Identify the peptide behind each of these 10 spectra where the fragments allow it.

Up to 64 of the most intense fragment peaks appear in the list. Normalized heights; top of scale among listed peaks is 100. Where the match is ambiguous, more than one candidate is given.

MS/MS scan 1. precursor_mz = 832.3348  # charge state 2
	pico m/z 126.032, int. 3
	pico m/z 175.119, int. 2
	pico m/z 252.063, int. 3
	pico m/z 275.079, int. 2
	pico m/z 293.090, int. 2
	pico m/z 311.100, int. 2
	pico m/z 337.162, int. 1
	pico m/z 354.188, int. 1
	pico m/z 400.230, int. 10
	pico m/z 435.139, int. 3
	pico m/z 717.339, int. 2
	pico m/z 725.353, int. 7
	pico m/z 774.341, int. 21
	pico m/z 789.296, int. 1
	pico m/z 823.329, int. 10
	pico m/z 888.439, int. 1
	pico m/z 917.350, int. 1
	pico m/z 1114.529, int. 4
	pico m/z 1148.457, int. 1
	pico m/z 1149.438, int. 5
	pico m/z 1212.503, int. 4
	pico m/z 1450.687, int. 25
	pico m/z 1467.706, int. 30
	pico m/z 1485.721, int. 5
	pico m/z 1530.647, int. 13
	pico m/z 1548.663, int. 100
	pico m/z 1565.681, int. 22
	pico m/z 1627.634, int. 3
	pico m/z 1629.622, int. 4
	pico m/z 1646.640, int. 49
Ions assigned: y1 175.119, y3 400.230, y9 1212.503, y7-H3PO4 888.439, y9-H3PO4 1114.529, b3-H3PO4 354.188, b3-NH3 435.139, b6-NH3 789.296, b7-NH3 917.350, prec-H2O^2 823.329
Shortlist: {"QRS(+79.97)PEQQYS(+79.97)PQR": "90%"}
Intensity explained: 11% | Bonds covered: 3 of 11 | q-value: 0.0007

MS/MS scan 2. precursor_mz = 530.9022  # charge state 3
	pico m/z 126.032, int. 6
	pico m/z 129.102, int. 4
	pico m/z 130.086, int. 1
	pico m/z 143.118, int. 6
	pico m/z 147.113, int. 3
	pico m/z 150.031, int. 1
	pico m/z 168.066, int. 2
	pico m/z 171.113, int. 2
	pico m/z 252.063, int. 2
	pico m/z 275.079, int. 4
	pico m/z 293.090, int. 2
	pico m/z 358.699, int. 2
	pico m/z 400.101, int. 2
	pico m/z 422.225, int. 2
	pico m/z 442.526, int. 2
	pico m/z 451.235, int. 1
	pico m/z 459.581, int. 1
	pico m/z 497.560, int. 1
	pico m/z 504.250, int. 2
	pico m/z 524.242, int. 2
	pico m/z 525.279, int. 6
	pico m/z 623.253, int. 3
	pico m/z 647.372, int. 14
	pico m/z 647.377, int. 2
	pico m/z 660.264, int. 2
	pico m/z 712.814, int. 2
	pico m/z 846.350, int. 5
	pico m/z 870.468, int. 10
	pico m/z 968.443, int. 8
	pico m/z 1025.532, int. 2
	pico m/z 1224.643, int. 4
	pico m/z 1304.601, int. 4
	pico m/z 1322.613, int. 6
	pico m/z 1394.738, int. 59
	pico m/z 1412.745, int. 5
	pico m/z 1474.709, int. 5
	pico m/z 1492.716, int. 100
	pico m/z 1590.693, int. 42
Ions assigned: y1 147.113, y4 422.225, y6 647.372, y9 968.443, b2 171.113, b5 623.253, y1-H2O 129.102, y1-NH3 130.086, y7-H3PO4^2 358.699, y9-H3PO4 870.468, y12-H3PO4 1322.613, b5-H3PO4 525.279, b8-H3PO4 846.350, a2 143.118, prec 1590.693
Shortlist: {"AVERS(+79.97)PGS(+79.97)PKSTSK": "90%"}
Intensity explained: 35% | Bonds covered: 5 of 13 | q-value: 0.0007

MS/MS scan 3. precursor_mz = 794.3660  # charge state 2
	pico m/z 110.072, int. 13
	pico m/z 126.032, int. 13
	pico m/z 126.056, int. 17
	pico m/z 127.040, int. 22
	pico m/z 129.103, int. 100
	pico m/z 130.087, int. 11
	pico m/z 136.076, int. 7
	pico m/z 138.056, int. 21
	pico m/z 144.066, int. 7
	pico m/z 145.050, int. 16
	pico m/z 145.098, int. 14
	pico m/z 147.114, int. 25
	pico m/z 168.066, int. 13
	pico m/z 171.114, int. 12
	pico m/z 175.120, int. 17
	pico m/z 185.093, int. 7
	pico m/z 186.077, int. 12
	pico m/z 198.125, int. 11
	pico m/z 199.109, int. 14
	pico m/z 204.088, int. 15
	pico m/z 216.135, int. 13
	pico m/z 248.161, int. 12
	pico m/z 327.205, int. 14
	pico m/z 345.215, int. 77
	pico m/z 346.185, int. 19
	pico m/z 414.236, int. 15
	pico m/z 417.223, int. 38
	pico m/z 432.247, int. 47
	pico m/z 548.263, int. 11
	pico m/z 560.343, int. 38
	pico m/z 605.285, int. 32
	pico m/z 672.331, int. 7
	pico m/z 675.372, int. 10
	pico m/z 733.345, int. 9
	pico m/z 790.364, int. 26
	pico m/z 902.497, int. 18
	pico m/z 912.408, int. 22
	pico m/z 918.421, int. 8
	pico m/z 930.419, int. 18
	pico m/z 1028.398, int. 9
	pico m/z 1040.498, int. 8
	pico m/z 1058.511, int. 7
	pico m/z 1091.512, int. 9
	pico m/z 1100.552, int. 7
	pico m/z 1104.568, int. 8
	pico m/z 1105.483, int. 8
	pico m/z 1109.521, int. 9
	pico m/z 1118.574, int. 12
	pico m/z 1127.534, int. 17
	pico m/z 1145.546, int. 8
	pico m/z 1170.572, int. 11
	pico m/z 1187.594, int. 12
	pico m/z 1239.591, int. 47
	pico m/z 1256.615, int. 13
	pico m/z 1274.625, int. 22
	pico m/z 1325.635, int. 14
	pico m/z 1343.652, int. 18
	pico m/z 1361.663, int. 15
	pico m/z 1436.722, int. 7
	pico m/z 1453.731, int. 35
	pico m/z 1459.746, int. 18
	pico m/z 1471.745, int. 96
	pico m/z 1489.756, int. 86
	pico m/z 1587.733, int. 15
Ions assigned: y1 147.114, y2 248.161, y3 345.215, y4 432.247, y5 560.343, y6 675.372, y8 902.497, y10 1118.574, b2 216.135, b9 1028.398, y1-H2O 129.103, y1-NH3 130.087, y3-H2O 327.205, y4-H2O 414.236, y11-H3PO4 1187.594, y12-H3PO4 1274.625, y13-H3PO4 1361.663, b2-H2O 198.125, b2-NH3 199.109, b9-H3PO4 930.419, b10-H3PO4 1058.511, b11-H3PO4 1145.546, b13-H3PO4 1343.652, b13-H3PO4^2 672.331, prec 1587.733
Shortlist: {"KSSS(+79.97)TDNLDKSPTK": "75%", "KSS(+79.97)STDNLDKSPTK": "20%", "KSSST(+79.97)DNLDKSPTK": "5%"}

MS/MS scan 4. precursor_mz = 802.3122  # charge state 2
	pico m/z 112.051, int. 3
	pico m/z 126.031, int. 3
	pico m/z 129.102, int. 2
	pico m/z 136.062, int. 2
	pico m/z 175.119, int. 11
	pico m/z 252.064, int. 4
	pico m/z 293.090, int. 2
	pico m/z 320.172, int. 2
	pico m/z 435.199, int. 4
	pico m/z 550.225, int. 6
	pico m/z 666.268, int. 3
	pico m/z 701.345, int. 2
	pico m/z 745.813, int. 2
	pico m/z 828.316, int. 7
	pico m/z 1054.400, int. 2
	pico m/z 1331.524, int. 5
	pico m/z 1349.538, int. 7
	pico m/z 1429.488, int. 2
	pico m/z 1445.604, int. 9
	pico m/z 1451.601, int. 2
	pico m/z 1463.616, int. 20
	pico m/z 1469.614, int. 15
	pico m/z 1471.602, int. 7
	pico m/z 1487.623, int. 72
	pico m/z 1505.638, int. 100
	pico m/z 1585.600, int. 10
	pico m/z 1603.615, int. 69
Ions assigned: y1 175.119, y7 1054.400, b2 320.172, b3 435.199, b4 550.225, b6 828.316, b10-H3PO4 1331.524, b10-H3PO4^2 666.268, prec 1603.615
Shortlist: {"YRDDYDRYS(+79.97)DR": "90%"}
Intensity explained: 29% | Bonds covered: 5 of 10

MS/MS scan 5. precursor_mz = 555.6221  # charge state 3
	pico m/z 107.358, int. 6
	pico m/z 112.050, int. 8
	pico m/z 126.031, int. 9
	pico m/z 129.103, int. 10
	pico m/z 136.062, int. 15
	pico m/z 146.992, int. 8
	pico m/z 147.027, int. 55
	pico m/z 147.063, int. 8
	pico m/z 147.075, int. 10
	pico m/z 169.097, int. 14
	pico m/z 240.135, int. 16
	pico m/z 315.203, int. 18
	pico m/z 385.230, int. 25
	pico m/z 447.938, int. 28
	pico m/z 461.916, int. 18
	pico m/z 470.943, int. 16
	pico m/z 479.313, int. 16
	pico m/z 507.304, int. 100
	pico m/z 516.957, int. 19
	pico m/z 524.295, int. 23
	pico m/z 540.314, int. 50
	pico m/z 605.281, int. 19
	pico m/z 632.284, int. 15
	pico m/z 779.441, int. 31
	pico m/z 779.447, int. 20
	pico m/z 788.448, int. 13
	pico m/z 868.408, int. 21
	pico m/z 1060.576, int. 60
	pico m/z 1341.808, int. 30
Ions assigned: y3 315.203, y6 540.314, y9 779.441, y12 1060.576, b5 605.281, y1-H2O 129.103, b5-H3PO4 507.304, b8-H3PO4 788.448, b8-H2O 868.408, internal AP 169.097, internal PAA 240.135
Shortlist: {"RAPS(+79.97)IPPSPAAPGAPAK": "90%"}
Intensity explained: 52% | Bonds covered: 4 of 16 | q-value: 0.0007

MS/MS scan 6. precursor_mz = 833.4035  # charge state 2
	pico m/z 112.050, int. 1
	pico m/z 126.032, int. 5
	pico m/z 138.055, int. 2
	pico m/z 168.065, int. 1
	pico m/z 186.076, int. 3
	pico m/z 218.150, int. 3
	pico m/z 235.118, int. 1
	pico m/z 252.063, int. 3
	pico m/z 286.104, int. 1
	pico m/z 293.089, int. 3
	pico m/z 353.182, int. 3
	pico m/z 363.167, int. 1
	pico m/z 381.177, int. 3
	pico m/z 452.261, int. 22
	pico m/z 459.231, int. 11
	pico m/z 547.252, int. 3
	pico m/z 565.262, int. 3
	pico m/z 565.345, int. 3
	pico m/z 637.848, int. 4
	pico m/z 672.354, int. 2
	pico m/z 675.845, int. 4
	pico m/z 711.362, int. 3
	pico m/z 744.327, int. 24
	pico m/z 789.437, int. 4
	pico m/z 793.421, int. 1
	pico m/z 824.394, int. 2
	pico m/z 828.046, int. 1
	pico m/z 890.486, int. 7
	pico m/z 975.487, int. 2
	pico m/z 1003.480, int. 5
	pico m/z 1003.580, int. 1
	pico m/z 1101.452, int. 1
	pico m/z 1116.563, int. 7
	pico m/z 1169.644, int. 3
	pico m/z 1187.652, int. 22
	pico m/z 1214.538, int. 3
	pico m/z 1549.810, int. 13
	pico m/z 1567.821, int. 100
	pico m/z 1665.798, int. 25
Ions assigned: y2 218.150, y4 452.261, y5 565.345, y7 789.437, y8 890.486, y11 1187.652, y12^2 637.848, b10 1101.452, b11 1214.538, y11-H2O 1169.644, y13-H3PO4^2 672.354, b4-H3PO4 381.177, b6-H3PO4 565.262, b10-H3PO4 1003.480, b11-H3PO4 1116.563, b13-H3PO4^2 675.845, b14-H3PO4^2 711.362, prec-H2O^2 824.394, prec 1665.798
Shortlist: {"(-17.03)-QLS(+79.97)SPSLTSHIPHAK": "55%", "(-17.03)-QLSS(+79.97)PSLTSHIPHAK": "40%"}

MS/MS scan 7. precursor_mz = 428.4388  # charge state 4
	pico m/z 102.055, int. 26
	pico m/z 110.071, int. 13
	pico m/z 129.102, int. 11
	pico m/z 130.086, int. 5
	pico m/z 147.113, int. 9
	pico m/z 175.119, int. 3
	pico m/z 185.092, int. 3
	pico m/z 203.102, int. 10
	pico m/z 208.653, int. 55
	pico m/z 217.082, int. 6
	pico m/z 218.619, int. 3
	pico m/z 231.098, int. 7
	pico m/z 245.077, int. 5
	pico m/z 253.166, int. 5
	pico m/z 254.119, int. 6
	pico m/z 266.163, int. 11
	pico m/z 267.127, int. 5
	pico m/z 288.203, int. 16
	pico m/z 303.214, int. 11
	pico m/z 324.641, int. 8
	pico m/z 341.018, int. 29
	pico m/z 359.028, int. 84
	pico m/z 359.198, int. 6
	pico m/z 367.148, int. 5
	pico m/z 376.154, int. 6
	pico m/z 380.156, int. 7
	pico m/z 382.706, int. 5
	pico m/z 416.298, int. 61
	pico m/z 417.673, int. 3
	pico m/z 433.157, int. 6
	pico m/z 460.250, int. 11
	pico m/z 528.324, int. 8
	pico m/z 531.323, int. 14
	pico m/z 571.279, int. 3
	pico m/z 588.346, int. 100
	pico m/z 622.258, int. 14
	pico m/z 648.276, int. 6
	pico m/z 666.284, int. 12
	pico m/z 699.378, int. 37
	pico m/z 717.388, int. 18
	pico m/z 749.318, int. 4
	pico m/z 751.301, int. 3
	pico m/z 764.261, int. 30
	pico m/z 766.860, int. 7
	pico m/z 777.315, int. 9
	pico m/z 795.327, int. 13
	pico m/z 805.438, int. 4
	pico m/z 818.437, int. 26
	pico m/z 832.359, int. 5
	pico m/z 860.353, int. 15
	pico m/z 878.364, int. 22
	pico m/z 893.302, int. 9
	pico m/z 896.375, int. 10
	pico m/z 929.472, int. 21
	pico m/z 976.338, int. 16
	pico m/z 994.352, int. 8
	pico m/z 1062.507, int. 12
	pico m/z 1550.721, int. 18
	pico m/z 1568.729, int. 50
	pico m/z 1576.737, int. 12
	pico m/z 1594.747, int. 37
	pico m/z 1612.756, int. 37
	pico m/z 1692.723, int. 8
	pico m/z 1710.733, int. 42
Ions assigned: y1 147.113, y2 303.214, y3 416.298, y3^2 208.653, y4 531.323, y5 588.346, y6 717.388, y6^2 359.198, y7 818.437, y9 1062.507, b2 266.163, b5^3 217.082, b6 764.261, b7 893.302, b8 994.352, y1-H2O 129.102, y1-NH3 130.086, y6-H2O 699.378, y8-H2O 929.472, b4-H3PO4^2 218.619, b6-H3PO4 666.284, b7-H3PO4 795.327, b8-H3PO4 896.375, b8-H2O 976.338, prec 1710.733, internal ET-CO 203.102, internal ET 231.098, internal DE 245.077, imm. E 102.055, imm. H 110.071
Shortlist: {"HKTS(+79.97)DDETEGDLRK": "55%", "HKT(+79.97)SDDETEGDLRK": "40%"}

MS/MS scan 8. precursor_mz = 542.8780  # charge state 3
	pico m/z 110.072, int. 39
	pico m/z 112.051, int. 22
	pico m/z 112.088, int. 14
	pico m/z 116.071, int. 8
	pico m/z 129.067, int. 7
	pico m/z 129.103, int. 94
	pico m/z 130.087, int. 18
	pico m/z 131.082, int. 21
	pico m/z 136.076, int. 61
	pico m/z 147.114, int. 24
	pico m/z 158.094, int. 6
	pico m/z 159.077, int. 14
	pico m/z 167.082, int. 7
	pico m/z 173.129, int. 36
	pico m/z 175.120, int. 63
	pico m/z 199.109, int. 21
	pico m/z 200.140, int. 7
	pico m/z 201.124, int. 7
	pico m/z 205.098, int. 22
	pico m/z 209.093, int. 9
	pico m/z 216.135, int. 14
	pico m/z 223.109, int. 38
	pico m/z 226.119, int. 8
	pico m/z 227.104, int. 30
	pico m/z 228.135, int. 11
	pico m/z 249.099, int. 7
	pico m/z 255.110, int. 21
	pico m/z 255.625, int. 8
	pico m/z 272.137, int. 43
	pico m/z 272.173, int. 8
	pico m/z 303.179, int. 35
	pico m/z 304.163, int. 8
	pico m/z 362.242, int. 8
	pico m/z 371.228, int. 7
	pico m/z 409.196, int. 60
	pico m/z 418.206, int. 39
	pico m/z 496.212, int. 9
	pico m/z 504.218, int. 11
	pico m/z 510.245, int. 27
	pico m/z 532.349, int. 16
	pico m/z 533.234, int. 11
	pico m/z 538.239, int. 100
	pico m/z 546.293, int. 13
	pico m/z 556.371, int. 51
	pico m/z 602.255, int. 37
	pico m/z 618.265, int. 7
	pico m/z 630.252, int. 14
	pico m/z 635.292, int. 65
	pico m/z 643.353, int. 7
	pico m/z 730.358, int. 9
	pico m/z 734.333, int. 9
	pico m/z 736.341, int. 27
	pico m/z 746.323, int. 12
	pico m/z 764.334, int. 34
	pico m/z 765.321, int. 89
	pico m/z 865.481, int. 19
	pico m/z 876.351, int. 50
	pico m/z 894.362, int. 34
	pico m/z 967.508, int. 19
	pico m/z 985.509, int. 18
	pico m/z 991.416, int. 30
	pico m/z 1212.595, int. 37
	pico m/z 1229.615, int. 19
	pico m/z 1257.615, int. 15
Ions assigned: y1 175.120, y2 304.163, y3 418.206, y4 533.234, b2 272.137, b3 409.196, b3^2 205.098, b4 538.239, b5 635.292, b6 764.334, y1-NH3 158.094, y5-H3PO4 602.255, y6-H3PO4 765.321, y7-H3PO4 894.362, y8-H3PO4 991.416, y8-H3PO4^2 496.212, b2-NH3 255.110, b5-NH3 618.265, b6-H2O 746.323, a4 510.245, a6 736.341, internal EP-CO 199.109, internal EP-H2O 209.093, internal EP 227.104, imm. H 110.072, imm. R-NH3 112.088, imm. Y 136.076
Shortlist: {"DRHEPEYS(+79.97)DNER": "99%"}
Intensity explained: 56% | Bonds covered: 9 of 11

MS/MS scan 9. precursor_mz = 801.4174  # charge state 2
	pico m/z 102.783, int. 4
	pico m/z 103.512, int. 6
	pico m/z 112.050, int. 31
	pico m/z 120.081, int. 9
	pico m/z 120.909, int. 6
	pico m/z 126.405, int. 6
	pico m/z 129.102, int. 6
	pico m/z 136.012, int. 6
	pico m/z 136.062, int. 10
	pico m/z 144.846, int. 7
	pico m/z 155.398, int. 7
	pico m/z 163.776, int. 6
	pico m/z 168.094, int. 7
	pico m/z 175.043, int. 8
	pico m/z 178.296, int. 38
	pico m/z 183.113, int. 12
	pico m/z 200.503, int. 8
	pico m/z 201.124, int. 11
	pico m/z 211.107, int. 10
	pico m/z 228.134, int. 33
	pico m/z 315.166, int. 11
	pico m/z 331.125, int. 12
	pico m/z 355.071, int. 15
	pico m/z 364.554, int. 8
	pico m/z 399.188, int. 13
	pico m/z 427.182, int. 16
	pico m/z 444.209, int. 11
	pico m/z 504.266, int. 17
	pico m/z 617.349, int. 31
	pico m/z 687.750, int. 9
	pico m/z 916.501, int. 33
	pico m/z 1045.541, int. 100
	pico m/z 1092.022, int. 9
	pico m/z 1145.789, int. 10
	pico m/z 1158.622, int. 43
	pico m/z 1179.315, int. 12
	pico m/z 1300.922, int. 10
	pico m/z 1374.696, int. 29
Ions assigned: y4 504.266, y5 617.349, y8 916.501, y9 1045.541, y10 1158.622, y12 1374.696, b2 228.134, b3 315.166, b4 444.209, y1-H2O 129.102, b2-NH3 211.107, b4-NH3 427.182, internal NSE 331.125
Shortlist: {"LNSELEDAIIDLEK": "99%"}
Intensity explained: 57% | Bonds covered: 7 of 13 | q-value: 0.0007

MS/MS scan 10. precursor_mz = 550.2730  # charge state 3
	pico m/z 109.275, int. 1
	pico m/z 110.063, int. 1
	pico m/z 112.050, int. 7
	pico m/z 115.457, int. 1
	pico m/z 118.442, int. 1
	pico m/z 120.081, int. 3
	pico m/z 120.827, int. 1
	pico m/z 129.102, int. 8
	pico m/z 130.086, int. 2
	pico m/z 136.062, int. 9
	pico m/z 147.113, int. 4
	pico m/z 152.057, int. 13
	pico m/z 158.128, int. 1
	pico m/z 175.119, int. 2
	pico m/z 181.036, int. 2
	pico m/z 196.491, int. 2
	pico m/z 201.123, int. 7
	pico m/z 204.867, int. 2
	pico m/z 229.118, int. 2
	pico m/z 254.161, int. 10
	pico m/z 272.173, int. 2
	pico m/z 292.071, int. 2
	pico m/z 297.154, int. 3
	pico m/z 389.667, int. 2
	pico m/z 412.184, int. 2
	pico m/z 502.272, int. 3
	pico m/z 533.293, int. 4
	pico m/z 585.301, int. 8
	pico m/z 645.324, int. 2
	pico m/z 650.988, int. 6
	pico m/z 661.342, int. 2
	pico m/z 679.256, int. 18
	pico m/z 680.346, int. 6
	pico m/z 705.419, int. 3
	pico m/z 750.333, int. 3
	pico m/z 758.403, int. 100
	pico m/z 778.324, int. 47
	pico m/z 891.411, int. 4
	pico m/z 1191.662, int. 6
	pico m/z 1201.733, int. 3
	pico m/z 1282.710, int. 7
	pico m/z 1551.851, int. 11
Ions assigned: y1 147.113, y5 533.293, y7 758.403, b2 254.161, b6 679.256, b7 778.324, b7^2 389.667, b8 891.411, y1-H2O 129.102, y1-NH3 130.086, b7-H3PO4 680.346, a7 750.333, internal SL 201.123, internal PQA 297.154, internal PQAD 412.184
Shortlist: {"RPS(+79.97)SGNVIPQADSLK": "50%", "RPSS(+79.97)GNVIPQADSLK": "45%"}

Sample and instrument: The sample analysed here came from Exaiptasia diaphana. Digestion enzyme: trypsin. These are deconvoluted peaks, so an ion of higher charge, the precursor included, can appear at its 1+ m/z.